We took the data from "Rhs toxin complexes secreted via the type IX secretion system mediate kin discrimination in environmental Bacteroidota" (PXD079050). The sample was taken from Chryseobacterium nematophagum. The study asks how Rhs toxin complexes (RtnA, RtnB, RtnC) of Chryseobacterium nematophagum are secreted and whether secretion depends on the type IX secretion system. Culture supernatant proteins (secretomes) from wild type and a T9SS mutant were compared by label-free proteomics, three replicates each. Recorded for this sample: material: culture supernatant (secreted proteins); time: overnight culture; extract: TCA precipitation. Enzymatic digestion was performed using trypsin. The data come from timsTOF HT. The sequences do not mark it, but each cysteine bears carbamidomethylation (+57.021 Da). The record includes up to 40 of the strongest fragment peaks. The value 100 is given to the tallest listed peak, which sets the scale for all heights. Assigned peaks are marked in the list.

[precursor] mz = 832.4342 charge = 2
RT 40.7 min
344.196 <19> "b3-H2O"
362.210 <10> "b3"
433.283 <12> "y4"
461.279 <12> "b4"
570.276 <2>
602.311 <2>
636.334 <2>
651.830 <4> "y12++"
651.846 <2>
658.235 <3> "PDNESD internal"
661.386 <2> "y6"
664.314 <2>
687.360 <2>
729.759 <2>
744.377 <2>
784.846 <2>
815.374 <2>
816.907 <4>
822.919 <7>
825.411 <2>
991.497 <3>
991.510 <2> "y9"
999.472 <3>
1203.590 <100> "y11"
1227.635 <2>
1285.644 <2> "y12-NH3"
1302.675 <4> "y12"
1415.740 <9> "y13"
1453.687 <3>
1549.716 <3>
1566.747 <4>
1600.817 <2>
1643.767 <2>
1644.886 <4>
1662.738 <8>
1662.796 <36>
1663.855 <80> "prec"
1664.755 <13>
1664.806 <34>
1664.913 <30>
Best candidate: FTLVPDNESDLKTGK
Posterior probability: 90%
Mass error: +4.4 ppm
Share of listed intensity explained: 59%
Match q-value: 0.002
Organism: Chryseobacterium nematophagum
Observed mass: 1662.854 Da
Specificity: one end was not made by the enzyme